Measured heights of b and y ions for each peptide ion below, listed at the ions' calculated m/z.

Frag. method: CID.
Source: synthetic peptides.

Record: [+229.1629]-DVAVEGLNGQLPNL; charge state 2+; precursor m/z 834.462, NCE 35
246.145 2 y2
343.198 50 y3
345.197 7 b1
444.266 3 b2
456.282 18 y4
515.303 6 b3
614.371 15 b4
641.362 5 y6
743.414 10 b5
755.405 15 y7
800.435 3 b6
913.519 18 b7
925.510 8 y9
1027.562 10 b8
1054.553 15 y10
1084.584 2 b9
1153.621 2 y11
1212.642 30 b10
1224.658 1 y12
1323.727 6 y13
1325.726 100 b11

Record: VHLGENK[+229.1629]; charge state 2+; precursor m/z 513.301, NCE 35
237.135 51 b2
350.219 46 b3
376.276 11 y1
395.237 6 y5++
407.240 4 b4
463.766 49 y6++
490.319 29 y2
536.283 12 b5
619.361 10 y3
650.326 4 b6
676.383 70 y4
789.467 100 y5

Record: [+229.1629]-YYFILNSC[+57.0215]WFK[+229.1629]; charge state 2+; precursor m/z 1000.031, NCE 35
376.276 32 y1
393.234 18 b1
523.344 21 y2
556.297 27 b2
592.310 4 y7++
648.852 1 y8++
703.365 55 b3
709.423 17 y3
722.386 3 y9++
803.918 4 y10++
816.449 53 b4
869.454 34 y4
929.533 40 b5
956.486 100 y5
1043.576 16 b6
1070.529 42 y6
1130.608 8 b7
1183.613 45 y7
1290.639 7 b8
1296.697 22 y8
1443.766 20 y9
1476.718 4 b9
1606.829 16 y10
1623.787 7 b10

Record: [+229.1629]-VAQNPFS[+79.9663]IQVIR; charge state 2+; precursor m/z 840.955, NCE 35
288.203 29 y2
329.239 45 b1
387.271 11 y3
398.210 4 y6++
400.276 40 b2
471.744 6 y7++
515.330 30 y4
520.270 4 y8++
528.334 50 b3
577.292 12 y9++
628.414 82 y5
641.321 15 y10++
642.377 100 b4
739.430 45 b5
795.412 72 y6
886.498 31 b6
942.481 30 y7
1039.534 51 y8
1053.497 10 b7
1153.577 30 y9
1166.581 16 b8
1281.635 17 y10
1294.639 8 b9
1352.672 31 y11
1393.708 32 b10
1506.792 37 b11

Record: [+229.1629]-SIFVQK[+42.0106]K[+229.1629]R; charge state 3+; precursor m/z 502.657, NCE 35
175.119 7 y1
266.692 1 y2++
317.202 5 b1
351.745 2 y3++
415.774 2 y4++
430.286 12 b2
465.308 3 y5++
487.797 9 b6++
532.377 1 y2
538.843 10 y6++
577.355 29 b3
595.385 14 y7++
666.426 37 b7++
676.423 100 b4
702.482 1 y3
804.482 5 b5
830.541 2 y4
974.587 2 b6